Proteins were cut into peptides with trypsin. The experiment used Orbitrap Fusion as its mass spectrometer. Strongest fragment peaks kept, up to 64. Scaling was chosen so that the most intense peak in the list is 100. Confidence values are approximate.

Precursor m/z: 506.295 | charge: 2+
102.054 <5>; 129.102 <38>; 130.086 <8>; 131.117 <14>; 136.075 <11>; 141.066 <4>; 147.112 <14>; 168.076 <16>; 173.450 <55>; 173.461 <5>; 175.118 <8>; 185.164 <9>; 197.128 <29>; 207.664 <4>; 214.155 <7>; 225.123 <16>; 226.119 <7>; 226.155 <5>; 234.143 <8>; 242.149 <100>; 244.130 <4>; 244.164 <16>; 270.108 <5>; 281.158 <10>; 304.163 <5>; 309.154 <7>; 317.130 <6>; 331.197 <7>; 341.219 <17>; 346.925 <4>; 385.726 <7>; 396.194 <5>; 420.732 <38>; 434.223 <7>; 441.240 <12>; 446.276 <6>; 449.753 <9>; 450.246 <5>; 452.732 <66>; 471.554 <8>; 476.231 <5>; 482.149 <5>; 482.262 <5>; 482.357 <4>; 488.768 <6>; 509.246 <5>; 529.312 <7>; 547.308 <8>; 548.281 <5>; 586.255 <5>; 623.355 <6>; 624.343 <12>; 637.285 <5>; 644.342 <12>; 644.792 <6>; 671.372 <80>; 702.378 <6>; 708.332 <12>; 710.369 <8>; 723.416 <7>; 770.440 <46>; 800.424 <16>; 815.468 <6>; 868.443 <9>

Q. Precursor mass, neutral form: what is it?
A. 1010.575 Da. Working: subtract the proton mass 1.00728 from the m/z, then multiply by 2.

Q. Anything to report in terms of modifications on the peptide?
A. None to report.

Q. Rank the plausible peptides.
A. LQVPKDSPK (0.99)

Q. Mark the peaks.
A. {"147.112": "y1", "244.164": "y2", "331.197": "y3", "671.372": "y6", "770.440": "y7", "385.726": "y7(2+)", "449.753": "y8(2+)", "242.149": "b2", "341.219": "b3", "129.102": "y1-18", "130.086": "y1-17", "226.155": "y2-18", "441.240": "y8-17(2+)", "225.123": "b2-17", "214.155": "a2"}

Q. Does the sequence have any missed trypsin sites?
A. 1 skipped, after K5.